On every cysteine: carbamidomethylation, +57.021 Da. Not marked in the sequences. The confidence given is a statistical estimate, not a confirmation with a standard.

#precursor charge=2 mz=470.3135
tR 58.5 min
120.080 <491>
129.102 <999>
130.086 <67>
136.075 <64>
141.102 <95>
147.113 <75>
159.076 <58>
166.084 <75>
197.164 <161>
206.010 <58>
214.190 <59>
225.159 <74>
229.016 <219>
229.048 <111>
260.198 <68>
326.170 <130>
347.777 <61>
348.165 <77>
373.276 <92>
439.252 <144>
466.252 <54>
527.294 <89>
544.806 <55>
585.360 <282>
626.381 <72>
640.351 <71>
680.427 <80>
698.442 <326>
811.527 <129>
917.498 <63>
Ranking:
1) KIIPVEKL (low)
2) KILPDILK (low)
Peak assignments for the leading candidate:
698.442	y6
585.360	y5
439.252	internal IPVE
326.170	internal PVE
811.527	y7
680.427	b6
225.159	b2-NH3
260.198	y2
214.190	a2

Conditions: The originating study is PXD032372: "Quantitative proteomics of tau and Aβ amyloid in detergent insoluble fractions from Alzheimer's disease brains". Taxon: Homo sapiens. Experimental condition: material: frontal cortex; clinical group: Alzheimer's disease. The digesting enzyme was Lys-N. MS2 spectra: HCD, acquired on Orbitrap Eclipse.